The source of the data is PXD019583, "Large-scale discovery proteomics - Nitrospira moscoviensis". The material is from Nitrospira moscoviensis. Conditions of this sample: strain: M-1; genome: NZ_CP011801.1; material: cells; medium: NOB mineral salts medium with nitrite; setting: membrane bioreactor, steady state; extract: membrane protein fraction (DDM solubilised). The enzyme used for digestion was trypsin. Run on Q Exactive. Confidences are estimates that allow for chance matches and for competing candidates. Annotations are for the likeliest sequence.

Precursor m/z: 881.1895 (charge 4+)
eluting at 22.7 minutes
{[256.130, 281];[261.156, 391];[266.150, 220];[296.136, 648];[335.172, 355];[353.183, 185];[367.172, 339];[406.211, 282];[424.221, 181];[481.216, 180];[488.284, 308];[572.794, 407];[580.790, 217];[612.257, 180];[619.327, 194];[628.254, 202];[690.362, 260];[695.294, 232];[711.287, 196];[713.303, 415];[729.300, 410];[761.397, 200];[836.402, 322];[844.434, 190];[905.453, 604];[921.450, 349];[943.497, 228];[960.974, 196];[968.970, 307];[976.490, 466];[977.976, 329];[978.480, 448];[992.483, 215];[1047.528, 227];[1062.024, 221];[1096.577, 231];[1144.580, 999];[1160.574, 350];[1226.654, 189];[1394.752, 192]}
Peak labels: 261.16 (y2 +NK); 488.28 (y4 +NI); 619.33 (y5 +M); 690.36 (y6 +A); 761.40 (y7 +A); 905.45 (y9 +GS); 976.49 (y10 +A); 1047.53 (y11 +A); 1144.58 (y12 +P); 572.79 (y12^2); 296.14 (b3 +SHA); 367.17 (b4 +A); 481.22 (b6 +GG); 628.25 (b7 +M(ox)); 729.30 (b8 +T); 836.40 (b18^2); 977.98 (b21^2 +PSV); 1062.02 (b23^2 +PA); 711.29 (b8-H2O); 968.97 (b21-H2O^2); 256.13 (internal-APS); 266.15 (internal-PPA); 353.18 (internal-PAPS); 424.22 (internal-PAPSA); 978.48 (b21^2 13C)
Best hit: SHAAGGM(ox)TPPAALTPSHAPSVPAPSAPAAGSAAMNINK [0.90]
Calculated mass: 3520.7191 Da
Precursor mass error: +2.8 ppm
Matched intensity: 69%
Backbone bonds with an ion: 17 of 37
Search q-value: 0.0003
Protein: Uncharacterized protein (NITMOv2_0954, A0A0K2G8V4)
Organism: Nitrospira moscoviensis
Order not fixed by the main ion series: S1-A3, P9-A18, P19-V21, P22-A23, P24-A26, G30-S31, N35-I36, N37-K38